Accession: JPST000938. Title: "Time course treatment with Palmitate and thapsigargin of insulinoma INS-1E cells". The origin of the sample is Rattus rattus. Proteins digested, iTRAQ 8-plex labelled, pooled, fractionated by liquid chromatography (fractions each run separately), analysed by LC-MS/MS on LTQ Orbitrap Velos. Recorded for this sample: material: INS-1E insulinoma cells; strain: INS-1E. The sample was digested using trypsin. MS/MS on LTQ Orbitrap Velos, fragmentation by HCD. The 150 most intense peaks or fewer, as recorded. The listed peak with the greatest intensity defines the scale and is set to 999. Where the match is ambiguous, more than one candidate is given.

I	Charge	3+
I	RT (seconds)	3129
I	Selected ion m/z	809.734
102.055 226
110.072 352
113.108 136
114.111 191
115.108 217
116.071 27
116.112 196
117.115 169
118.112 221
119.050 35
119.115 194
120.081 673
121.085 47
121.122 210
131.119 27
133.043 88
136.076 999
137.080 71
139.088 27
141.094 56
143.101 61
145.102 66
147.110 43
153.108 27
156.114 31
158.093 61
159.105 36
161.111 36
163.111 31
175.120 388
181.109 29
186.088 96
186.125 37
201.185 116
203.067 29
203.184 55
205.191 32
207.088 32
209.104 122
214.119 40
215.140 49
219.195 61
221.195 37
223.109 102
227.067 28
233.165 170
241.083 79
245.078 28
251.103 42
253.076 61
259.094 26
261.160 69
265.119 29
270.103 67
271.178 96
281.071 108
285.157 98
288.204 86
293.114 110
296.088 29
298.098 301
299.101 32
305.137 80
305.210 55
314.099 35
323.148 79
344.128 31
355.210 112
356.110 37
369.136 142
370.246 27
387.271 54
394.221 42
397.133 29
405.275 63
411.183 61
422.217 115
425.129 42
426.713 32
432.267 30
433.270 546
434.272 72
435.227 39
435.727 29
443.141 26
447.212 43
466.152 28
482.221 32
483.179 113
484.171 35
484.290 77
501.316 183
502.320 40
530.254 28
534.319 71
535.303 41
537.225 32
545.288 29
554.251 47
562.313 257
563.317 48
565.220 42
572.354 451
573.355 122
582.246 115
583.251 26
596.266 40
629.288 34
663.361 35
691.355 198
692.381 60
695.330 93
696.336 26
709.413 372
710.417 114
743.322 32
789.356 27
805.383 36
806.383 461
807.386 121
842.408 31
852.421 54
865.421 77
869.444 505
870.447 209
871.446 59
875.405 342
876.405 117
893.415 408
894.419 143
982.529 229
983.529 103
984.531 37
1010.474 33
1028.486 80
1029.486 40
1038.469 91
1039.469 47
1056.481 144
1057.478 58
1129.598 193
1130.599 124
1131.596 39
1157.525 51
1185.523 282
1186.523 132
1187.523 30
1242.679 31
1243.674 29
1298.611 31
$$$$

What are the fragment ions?
m/z 175.120: y1
m/z 288.204: y2
m/z 387.271: y3
m/z 501.316: y4
m/z 572.354: y5
m/z 709.413: y6
m/z 355.210: y6++
m/z 869.444: y7
m/z 435.227: y7++
m/z 982.529: y8
m/z 1129.598: y9
m/z 1242.679: y10
m/z 433.270: b1
m/z 562.313: b2
m/z 691.355: b3
m/z 806.383: b4
m/z 893.415: b5
m/z 1056.481: b6
m/z 1185.523: b7
m/z 1298.611: b8
m/z 158.093: y1-NH3
m/z 271.178: y2-NH3
m/z 370.246: y3-NH3
m/z 484.290: y4-NH3
m/z 692.381: y6-NH3
m/z 852.421: y7-NH3
m/z 426.713: y7-NH3++
m/z 545.288: b2-NH3
m/z 789.356: b4-NH3
m/z 875.405: b5-H2O
m/z 1038.469: b6-H2O
m/z 405.275: a1
m/z 534.319: a2
m/z 663.361: a3
m/z 865.421: a5
m/z 1028.486: a6
m/z 1157.525: a7
m/z 181.109: internal HA-CO
m/z 186.088: internal AN
m/z 186.125: internal NV-CO
m/z 203.067: internal DS
m/z 209.104: internal HA
m/z 214.119: internal NV
m/z 223.109: internal SY-CO
m/z 227.067: internal ED-H2O
m/z 233.165: internal IF-CO
m/z 241.083: internal EE-H2O
m/z 245.078: internal ED
m/z 251.103: internal SY
m/z 259.094: internal EE
m/z 261.160: internal IF
m/z 265.119: internal YE-CO
m/z 270.103: internal C(cam)H-CO
m/z 285.157: internal ANV
m/z 293.114: internal YE
m/z 298.098: internal C(cam)H
m/z 323.148: internal HAN
m/z 369.136: internal C(cam)HA
m/z 411.183: internal IC(cam)H
m/z 422.217: internal HANV
m/z 482.221: internal IC(cam)HA
m/z 483.179: internal C(cam)HAN
m/z 102.055: Imm-E
m/z 110.072: Imm-H
m/z 133.043: Imm-C(cam)
m/z 136.076: Imm-Y
m/z 305.210: intact tag
m/z 113.108: reporter ion
m/z 114.111: reporter ion
m/z 115.108: reporter ion
m/z 116.112: reporter ion
m/z 117.115: reporter ion
m/z 118.112: reporter ion
m/z 119.115: reporter ion
m/z 121.122: reporter ion
m/z 137.080: Imm-Y isotope
m/z 299.101: internal C(cam)H isotope
m/z 434.272: b1 isotope
m/z 435.727: y7++ isotope
m/z 502.320: y4 isotope
m/z 563.317: b2 isotope
m/z 573.355: y5 isotope
m/z 710.417: y6 isotope
m/z 807.386: b4 isotope
m/z 870.447: y7 isotope
m/z 871.446: y7 2nd isotope
m/z 876.405: b5-H2O isotope
m/z 894.419: b5 isotope
m/z 983.529: y8 isotope
m/z 984.531: y8 2nd isotope
m/z 1029.486: a6 isotope
m/z 1039.469: b6-H2O isotope
m/z 1057.478: b6 isotope
m/z 1130.599: y9 isotope
m/z 1131.596: y9 2nd isotope
m/z 1186.523: b7 isotope
m/z 1187.523: b7 2nd isotope
m/z 1243.674: y10 isotope

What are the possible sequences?
(itraq8)-QEEDSYEIFIC(cam)HANVIR (0.99)

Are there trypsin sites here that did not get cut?
The peptide contains none.

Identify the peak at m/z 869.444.
At m/z 869.444 the ion is y7, which denotes the last 7 residues (CHANVIR), charge 1+.

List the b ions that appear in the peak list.
b1, b2, b3, b4, b5, b6, b7 and b8.

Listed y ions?
y1, y2, y3, y4, y5, y6, y7, y8, y9 and y10.